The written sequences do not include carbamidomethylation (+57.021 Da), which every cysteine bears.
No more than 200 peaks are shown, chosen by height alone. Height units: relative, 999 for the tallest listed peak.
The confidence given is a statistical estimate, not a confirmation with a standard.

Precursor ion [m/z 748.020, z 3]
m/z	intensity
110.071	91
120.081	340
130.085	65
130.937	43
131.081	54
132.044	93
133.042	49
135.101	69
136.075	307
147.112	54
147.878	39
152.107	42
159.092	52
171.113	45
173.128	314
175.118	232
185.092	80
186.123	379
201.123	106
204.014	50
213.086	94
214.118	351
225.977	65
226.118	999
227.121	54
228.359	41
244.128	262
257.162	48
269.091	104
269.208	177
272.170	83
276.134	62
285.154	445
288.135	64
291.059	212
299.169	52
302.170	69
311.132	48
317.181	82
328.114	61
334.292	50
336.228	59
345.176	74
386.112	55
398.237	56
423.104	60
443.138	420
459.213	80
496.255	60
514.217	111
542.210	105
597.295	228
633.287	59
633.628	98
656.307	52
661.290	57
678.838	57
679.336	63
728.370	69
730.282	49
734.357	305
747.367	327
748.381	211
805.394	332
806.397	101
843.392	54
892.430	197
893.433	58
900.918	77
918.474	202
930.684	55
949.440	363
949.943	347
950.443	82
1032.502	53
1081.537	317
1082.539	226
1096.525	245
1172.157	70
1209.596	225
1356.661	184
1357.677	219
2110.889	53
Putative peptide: [+43.0058]-SLTPDDDVFQYLAHTYASR
Estimated probability: 99%
Modified residues: carbamylation on the N-terminus; Chemical formula: C99H144N26O34; Matched intensity: 54%; Species: Homo sapiens; Precursor neutral mass: 2241.038 Da; Order not shown by the fragments: S1-L2, Y16-S18
What each peak is: 226.12 b2-H2O, 443.14 internal PDDD, 949.44 y16^2, 949.94 y16^2 isotope, 120.08 immonium F, 805.39 y7, 1081.54 y9, 136.08 immonium Y, 734.36 y6, 244.13 b2, 175.12 y1, 597.30 y5, 1082.54 y9 isotope, 1209.60 y10, 918.47 y8, 1356.66 y11, 542.21 internal PDDDV, 806.40 y7 isotope, 213.09 internal PD, 110.07 immonium H, 317.18 a3, 950.44 y16^2 2nd isotope, 185.09 internal PD-CO, 900.92 y15^2, 345.18 b3, 728.37 y12^2, 679.34 y11^2 isotope, 276.13 internal FQ, 328.11 internal PDD, 496.26 y4, 678.84 y11^2, 843.39 y14^2, 227.12 b2-H2O isotope

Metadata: The material is from Homo sapiens. The sample: material: urine; clinical group: healthy; extract: protein fraction (ultrafiltration retentate, digested); fraction: fraction 3-5; method: LC-MS/MS, Q Exactive. The experiment used HCD for fragmentation.